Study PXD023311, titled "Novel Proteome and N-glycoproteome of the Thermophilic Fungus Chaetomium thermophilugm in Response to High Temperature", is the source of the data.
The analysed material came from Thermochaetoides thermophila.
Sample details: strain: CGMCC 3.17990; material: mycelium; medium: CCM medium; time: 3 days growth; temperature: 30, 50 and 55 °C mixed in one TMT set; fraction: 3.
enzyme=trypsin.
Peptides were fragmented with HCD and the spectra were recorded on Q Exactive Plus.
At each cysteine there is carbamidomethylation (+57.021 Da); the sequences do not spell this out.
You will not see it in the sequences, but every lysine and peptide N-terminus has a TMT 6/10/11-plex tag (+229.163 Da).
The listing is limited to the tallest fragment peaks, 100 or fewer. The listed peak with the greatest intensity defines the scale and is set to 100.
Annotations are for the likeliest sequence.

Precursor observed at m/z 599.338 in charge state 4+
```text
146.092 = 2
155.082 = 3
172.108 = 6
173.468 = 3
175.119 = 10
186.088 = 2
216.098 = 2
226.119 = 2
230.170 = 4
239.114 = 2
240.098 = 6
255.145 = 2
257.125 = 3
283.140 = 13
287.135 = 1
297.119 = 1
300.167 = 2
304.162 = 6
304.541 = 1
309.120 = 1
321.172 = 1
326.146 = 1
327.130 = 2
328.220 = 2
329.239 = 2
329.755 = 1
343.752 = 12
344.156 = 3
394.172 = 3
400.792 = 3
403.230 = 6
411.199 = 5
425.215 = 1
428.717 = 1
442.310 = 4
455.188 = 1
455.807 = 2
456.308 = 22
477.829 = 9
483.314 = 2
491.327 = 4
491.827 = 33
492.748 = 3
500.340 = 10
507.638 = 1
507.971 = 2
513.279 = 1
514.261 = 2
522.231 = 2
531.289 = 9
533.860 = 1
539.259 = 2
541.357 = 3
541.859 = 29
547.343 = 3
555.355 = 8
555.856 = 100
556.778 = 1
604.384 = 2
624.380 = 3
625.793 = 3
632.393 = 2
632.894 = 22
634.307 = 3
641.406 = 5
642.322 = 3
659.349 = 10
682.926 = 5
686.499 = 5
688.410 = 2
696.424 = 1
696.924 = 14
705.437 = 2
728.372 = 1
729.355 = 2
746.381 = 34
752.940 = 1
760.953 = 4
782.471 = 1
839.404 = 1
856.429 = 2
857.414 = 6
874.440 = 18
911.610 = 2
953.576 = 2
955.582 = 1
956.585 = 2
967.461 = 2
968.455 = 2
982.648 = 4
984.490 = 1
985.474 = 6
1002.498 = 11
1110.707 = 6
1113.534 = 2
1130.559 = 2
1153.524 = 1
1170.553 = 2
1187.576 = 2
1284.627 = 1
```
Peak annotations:
b6^2: 555.856
y6: 746.381
b5^2: 491.827
b8^2: 632.894
b4^2: 456.308
y7: 874.440
b9^2: 696.924
internal QPG: 283.140
b2^2: 343.752
y8: 1002.498
y1: 175.119
y5: 659.349
y4: 531.289
y2: 304.162
y3: 403.230
y8-NH3: 985.474
b6: 1110.707
y7-NH3: 857.414
b2: 686.499
internal QPGQ: 411.199
b10^2: 760.953
b5: 982.648
tag ion: 230.170
y5-NH3: 642.322
b6-NH3^2: 547.343
b8-NH3^2: 624.380
internal PG: 155.082
internal QQ: 257.125
y8-H2O^2: 492.748
y11-NH3^2: 634.307
internal QQS: 344.156
b9-NH3^2: 688.410
internal QS: 216.098
y7-H2O: 856.429
y6-NH3: 729.355
b1: 329.239
y4-NH3: 514.261
y9: 1130.559
internal PGQQQ: 539.259
y10: 1187.576
y9-NH3: 1113.534
b7^2: 604.384
internal GQ: 186.088
b5-NH3^2: 483.314
internal PQ: 226.119
b4: 911.610
y10-NH3: 1170.553
y11: 1284.627
y7-H2O^2: 428.717
y2-NH3: 287.135
y8-H2O: 984.490
internal QQS-H2O: 326.146
internal PQAQ: 425.215
y5-H2O^2: 321.172
y6-H2O: 728.372
y4-H2O: 513.279
y9-H2O^2: 556.778
Leading candidate: VKPQAQPGQQQSQQVER
Confidence in the match: almost certain, 99%
Also possible: n/a
Intensity explained: 74%; Bond coverage: 15 of 16; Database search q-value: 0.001; Protein: D-arabinitol dehydrogenase-like protein (CTHT_0013330, G0S1E7); Protein's organism: Chaetomium thermophilum